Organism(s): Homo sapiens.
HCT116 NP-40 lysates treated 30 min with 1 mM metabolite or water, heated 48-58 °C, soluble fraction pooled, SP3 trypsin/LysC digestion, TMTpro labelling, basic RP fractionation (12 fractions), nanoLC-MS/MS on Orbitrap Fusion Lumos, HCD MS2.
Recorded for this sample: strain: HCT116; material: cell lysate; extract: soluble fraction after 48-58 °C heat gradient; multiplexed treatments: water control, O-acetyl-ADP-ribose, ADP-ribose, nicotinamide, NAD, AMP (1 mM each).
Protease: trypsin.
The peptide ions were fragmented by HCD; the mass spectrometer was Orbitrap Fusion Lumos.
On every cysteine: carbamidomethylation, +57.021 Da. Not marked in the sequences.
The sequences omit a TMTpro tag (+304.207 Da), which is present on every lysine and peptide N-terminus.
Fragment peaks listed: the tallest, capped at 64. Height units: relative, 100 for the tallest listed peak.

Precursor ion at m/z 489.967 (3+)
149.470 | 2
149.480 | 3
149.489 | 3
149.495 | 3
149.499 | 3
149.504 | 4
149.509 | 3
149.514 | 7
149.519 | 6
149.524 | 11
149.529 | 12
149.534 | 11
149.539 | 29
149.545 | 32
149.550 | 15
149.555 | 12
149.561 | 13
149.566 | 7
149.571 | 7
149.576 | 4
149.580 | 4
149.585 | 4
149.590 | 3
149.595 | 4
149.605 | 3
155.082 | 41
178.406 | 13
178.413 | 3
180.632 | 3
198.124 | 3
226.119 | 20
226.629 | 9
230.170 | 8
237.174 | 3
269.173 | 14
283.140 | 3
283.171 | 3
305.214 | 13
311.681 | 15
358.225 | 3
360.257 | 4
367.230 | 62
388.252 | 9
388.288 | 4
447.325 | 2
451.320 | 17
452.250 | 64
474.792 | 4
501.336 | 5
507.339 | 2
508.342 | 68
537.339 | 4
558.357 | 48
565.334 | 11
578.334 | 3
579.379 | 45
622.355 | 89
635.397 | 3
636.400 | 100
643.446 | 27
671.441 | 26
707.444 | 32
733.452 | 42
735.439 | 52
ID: M[+15.9949]IGLPGAGK, probability 0.99
PTMs: oxidation on M1
Molecular formula: C53[13C]14H116N12[15N]4O17S
Explained intensity: 68%
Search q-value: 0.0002
Source protein: Heterogeneous nuclear ribonucleoprotein U (HNRNPU, Q00839)
Protein's organism: Homo sapiens
Precursor neutral mass: 1466.879 Da
Annotated peaks:
internal-PG: 155.082
internal-PGA: 226.119
internal-PGAG: 283.140
cleaved tag: 305.214
y_5^2: 367.230
y_1: 451.320
b_1: 452.250
b_2-CH4SO: 501.336
y_2: 508.342
a_2: 537.339
b_3-CH4SO: 558.357
b_2: 565.334
y_3: 579.379
b_3: 622.355
y_4: 636.400
b_4-CH4SO: 671.441
a_4: 707.444
y_5: 733.452
b_4: 735.439